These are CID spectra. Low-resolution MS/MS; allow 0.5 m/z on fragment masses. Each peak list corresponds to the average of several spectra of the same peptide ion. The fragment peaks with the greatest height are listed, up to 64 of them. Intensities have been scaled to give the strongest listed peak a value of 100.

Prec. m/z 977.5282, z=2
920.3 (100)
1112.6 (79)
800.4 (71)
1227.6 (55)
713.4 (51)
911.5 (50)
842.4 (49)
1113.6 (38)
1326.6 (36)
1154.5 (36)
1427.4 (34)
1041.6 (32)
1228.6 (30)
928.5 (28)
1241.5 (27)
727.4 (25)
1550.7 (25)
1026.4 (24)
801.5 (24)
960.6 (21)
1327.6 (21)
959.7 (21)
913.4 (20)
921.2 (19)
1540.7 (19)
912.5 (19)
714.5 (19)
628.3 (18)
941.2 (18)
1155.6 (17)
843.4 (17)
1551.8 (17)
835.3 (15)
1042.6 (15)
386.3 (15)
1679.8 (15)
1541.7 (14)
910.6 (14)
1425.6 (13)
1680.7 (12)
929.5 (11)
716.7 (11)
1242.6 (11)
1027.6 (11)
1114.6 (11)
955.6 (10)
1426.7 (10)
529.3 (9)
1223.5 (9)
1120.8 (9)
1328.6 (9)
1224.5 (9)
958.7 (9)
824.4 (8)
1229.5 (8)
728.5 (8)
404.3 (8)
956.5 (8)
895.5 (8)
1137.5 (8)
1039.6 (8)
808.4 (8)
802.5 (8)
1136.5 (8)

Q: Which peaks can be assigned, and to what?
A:
404.3 y3 +EQK
713.4 y6 +PLV
800.4 y7 +S
928.5 y8 +Q
1041.6 y9 +L
1112.6 y10 +A
1227.6 y11 +D
1326.6 y12 +V
1425.6 y13 +V
1540.7 y14 +D
920.3 y17++ +GLK
529.3 b5
628.3 b6 +V
727.4 b7 +V
842.4 b8 +D
913.4 b9 +A
1026.4 b10 +L
1154.5 b11 +Q
1241.5 b12 +S
1550.7 b15 +PLV
1679.8 b16 +E
824.4 b8-H2O
1136.5 b11-H2O
1137.5 b11-NH3
1223.5 b12-H2O
386.3 a4 or y3-H2O
895.5 b9-H2O or b17-H2O++
714.5 y6 M+1
728.5 b7 M+1
801.5 y7 M+1
843.4 b8 M+1
929.5 y8 M+1
1027.6 b10 M+1
1042.6 y9 M+1
1113.6 y10 M+1
1155.6 b11 M+1
1224.5 b12-H2O M+1
1228.6 y11 M+1
1242.6 b12 M+1
1327.6 y12 M+1
1426.7 y13 M+1
1541.7 y14 M+1
1551.8 b15 M+1
1680.7 b16 M+1

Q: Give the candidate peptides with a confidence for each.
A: DGLKDVVDALQSPLVEQK
Match confidence: almost certain, 99%